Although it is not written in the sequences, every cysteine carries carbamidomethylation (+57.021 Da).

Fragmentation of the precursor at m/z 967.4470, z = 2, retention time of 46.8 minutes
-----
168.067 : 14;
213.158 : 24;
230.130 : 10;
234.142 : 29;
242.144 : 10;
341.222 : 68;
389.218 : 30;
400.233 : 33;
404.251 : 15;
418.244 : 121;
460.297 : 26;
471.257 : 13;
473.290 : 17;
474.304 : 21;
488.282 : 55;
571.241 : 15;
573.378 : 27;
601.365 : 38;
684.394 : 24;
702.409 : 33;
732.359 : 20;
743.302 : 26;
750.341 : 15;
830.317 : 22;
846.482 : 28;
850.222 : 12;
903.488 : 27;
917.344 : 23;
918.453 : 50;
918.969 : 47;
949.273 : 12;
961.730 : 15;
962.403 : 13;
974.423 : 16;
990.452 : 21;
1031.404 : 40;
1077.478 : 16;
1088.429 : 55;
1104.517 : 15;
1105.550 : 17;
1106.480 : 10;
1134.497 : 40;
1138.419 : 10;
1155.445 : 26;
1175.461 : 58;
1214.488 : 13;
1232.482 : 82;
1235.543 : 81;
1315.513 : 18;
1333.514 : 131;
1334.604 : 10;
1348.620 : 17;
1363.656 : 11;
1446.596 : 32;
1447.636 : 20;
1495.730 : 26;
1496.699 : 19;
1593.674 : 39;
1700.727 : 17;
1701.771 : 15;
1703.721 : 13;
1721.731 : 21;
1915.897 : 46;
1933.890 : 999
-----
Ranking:
1. VLQFITGSGGGSSGDS(ph)GISK, probability 0.95
Modified residues: phosphorylation on S16 | Chemical formula: C78H129N22O33P | Calculated mass: 1932.8830 Da | Precursor error: -1.8 ppm | Matched intensity: 79% | Precursor neutral mass: 1932.879 Da
Peak assignments: 234.142 (y2), 404.251 (y4), 571.241 (y5), 743.302 (y7), 830.317 (y8), 917.344 (y9), 1031.404 (y11), 1088.429 (y12), 1175.461 (y13), 1232.482 (y14), 1333.514 (y15), 1446.596 (y16), 1593.674 (y17), 1721.731 (y18), 213.158 (b2), 341.222 (b3), 488.282 (b4), 601.365 (b5), 702.409 (b6), 846.482 (b8), 903.488 (b9), 1363.656 (b15), 1700.727 (b18), 732.359 (y8-H3PO4), 990.452 (y12-H3PO4), 1077.478 (y13-H3PO4), 1134.497 (y14-H3PO4), 1214.488 (y14-H2O), 1235.543 (y15-H3PO4), 1315.513 (y15-H2O), 1348.620 (y16-H3PO4), 1495.730 (y17-H3PO4), 1703.721 (y18-H2O), 471.257 (b4-NH3), 684.394 (b6-H2O), 918.453 (prec-H3PO4++), 1933.890 (prec), 389.218 (internal LQF)

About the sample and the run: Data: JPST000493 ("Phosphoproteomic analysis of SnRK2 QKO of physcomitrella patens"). The sample: organism: Physcomitrella patens. The peptides come from proteins digested with trypsin. Instrument | TripleTOF 5600.